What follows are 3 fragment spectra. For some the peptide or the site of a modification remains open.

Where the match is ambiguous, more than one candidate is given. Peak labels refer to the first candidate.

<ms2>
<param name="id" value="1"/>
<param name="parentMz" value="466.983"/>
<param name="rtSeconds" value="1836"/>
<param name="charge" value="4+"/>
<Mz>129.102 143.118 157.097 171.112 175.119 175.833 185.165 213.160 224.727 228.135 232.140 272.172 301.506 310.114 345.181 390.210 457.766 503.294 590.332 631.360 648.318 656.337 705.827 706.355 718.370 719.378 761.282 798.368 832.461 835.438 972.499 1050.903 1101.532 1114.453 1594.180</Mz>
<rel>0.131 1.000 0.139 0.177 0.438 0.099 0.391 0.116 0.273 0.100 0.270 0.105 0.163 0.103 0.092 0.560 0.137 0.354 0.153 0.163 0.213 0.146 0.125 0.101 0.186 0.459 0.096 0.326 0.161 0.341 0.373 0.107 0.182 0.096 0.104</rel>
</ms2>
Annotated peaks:
| m/z | ion |
|---|---|
| 175.119 | y_1 |
| 390.210 | y_3 |
| 503.294 | y_4 |
| 835.438 | y_7 |
| 972.499 | y_8 |
| 1101.532 | y_9 |
| 648.318 | y_11^2+ |
| 705.827 | y_12^2+ |
| 798.368 | y_14^2+ |
| 157.097 | b_2 |
| 129.102 | a_2 |
| 143.118 | internal GI-28 |
| 171.112 | internal GI |
| 228.135 | internal GIG |
| 310.114 | internal DGH |
Interpretation: VGIGQDGHEHGFQLSQR
ID confidence: 50%
Other contenders: VGIGQDGHEHGFQISQR [50%]

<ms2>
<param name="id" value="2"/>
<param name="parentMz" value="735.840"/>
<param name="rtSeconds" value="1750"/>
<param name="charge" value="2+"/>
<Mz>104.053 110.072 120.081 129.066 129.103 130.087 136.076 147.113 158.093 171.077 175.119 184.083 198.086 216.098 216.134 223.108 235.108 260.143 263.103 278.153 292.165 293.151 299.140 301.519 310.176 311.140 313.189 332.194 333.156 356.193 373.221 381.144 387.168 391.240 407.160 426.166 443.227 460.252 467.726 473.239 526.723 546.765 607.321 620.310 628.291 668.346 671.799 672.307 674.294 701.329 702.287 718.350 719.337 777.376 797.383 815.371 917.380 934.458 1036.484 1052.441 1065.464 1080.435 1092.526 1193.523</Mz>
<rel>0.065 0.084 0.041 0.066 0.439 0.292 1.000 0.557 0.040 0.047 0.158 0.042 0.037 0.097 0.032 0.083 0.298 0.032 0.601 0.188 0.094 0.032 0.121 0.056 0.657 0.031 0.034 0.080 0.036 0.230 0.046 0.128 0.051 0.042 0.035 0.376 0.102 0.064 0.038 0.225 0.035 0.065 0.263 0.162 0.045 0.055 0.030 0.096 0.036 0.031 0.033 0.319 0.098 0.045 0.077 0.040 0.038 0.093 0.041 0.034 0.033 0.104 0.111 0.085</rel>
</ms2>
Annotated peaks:
| m/z | ion |
|---|---|
| 147.113 | y_1 |
| 278.153 | y_2 |
| 391.240 | y_3 |
| 668.346 | y_5 |
| 797.383 | y_6 |
| 934.458 | y_7 |
| 467.726 | y_7^2+ |
| 1092.526 | y_9 |
| 546.765 | y_9^2+ |
| 628.291 | y_10^2+ |
| 671.799 | y_11^2+ |
| 129.066 | b_2 |
| 216.098 | b_3 |
| 674.294 | b_7 |
| 917.380 | b_9 |
| 1080.435 | b_10 |
| 1193.523 | b_11 |
| 129.103 | y_1-18 |
| 130.087 | y_1-17 |
| 260.143 | y_2-18 |
| 198.086 | b_3-18 |
| 1052.441 | a_10 |
| 407.160 | internal ENY |
| 104.053 | immonium M |
| 110.072 | immonium H |
| 136.076 | immonium Y |
Interpretation: GASYGTHENYLMK
ID confidence: 99%
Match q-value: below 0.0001
Protein: Depupylase/deamidase Dop (dop, A0ABY6IHC8)

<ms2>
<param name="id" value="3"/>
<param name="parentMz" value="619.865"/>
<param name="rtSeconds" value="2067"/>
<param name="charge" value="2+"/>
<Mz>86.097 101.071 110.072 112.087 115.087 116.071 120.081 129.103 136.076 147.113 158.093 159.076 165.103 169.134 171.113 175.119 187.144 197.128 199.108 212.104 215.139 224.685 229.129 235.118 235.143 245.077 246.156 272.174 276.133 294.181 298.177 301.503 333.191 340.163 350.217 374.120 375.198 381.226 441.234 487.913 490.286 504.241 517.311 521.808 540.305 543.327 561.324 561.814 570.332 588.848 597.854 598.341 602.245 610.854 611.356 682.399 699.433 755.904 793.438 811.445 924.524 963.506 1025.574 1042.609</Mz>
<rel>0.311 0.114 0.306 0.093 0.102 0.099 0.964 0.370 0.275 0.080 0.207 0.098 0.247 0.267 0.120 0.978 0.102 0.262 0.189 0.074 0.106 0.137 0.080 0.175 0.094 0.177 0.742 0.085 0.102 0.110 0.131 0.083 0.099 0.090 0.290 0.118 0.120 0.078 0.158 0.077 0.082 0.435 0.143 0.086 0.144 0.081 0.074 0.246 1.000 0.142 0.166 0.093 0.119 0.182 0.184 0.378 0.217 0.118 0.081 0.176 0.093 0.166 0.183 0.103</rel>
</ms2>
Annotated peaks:
| m/z | ion |
|---|---|
| 175.119 | y_1 |
| 333.191 | y_3 |
| 699.433 | y_6 |
| 350.217 | y_6^2+ |
| 1042.609 | y_9 |
| 521.808 | y_9^2+ |
| 570.332 | y_10^2+ |
| 197.128 | b_2 |
| 298.177 | b_3 |
| 540.305 | b_5 |
| 158.093 | y_1-17 |
| 682.399 | y_6-17 |
| 811.445 | y_7-17 |
| 924.524 | y_8-17 |
| 1025.574 | y_9-17 |
| 561.324 | y_10-18^2+ |
| 561.814 | y_10-17^2+ |
| 169.134 | a_2 |
| 610.854 | precursor-18^2+ |
| 611.356 | precursor-17^2+ |
| 159.076 | internal GT |
| 171.113 | internal PT-28 |
| 187.144 | internal TL-28 |
| 199.108 | internal PT |
| 215.139 | internal TL |
| 441.234 | internal PTLE |
| 86.097 | immonium L/I |
| 112.087 | immonium R-17 |
Interpretation: VPTLEPLRGTR
ID confidence: 99%
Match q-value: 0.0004
Protein: Depupylase/deamidase Dop (dop, A0ABY6IHC8)

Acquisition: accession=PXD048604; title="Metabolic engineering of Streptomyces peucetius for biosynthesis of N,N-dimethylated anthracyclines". Organism of origin: Streptomyces peucetius subsp. caesius. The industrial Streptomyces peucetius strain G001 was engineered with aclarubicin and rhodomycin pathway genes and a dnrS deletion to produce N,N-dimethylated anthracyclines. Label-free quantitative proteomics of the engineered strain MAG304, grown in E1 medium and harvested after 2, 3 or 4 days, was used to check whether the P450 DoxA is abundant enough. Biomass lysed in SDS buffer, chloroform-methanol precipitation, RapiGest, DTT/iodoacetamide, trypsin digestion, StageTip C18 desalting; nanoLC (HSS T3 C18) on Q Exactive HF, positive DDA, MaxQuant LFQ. Digestion enzyme: trypsin. Spectra from Q Exactive HF, fragmentation method HCD.